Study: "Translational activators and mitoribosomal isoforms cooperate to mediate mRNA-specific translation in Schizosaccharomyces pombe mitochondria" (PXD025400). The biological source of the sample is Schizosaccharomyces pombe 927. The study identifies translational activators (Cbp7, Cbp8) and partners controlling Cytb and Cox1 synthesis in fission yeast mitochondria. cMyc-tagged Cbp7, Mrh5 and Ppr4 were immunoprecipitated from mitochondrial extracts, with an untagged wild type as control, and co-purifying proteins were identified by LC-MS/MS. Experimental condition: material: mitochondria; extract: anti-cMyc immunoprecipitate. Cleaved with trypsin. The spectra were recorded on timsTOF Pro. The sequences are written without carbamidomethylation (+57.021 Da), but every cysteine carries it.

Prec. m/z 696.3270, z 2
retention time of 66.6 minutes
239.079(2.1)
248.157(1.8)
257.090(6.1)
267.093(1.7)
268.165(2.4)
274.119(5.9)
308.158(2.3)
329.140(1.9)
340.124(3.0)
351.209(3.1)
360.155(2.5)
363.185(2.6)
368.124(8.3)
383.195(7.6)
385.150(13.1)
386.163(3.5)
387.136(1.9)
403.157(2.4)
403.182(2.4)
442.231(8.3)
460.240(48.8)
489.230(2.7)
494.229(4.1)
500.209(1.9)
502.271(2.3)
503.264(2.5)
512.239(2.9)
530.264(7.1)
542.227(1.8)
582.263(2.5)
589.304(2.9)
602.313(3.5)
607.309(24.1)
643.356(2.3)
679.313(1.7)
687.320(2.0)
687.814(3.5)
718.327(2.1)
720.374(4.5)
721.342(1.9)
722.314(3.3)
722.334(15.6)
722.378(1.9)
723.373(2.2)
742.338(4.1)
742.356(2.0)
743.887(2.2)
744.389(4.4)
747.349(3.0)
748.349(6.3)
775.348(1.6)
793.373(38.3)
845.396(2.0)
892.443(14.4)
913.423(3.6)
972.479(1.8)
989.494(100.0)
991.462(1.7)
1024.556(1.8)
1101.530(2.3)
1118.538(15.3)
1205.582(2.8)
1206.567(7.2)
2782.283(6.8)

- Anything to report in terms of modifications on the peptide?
  The answer is no.

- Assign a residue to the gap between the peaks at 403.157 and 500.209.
  The gap is 97.052, which matches proline (P), residue mass 97.053.

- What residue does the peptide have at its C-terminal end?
  Lysine (K)

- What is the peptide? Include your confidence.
  WSEPVADFPDTK - near certain

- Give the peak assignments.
  248.157 is y2, 363.185 is y3, 460.240 is y4, 607.309 is y5, 722.334 is y6, 793.373 is y7, 892.443 is y8, 989.494 is y9, 1118.538 is y10, 1205.582 is y11, 274.119 is b2, 403.157 is b3, 500.209 is b4, 442.231 is y4-18, 589.304 is y5-18, 972.479 is y9-17, 385.150 is b3-18, 687.320 is parent-18^2, 687.814 is parent-17^2, 268.165 is int PVA, 360.155 is int DFP, 383.195 is int PVAD, 530.264 is int PVADF

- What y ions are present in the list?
  y2, y3, y4, y5, y6, y7, y8, y9, y10 and y11.

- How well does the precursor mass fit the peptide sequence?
  Since the calculated m/z is 696.3275, the error works out to -0.8 ppm.

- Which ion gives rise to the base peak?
  m/z 989.494 is identified as y9, representing the last 9 residues (PVADFPDTK), charge 1+.

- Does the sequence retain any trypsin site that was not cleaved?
  Missed cleavages: none.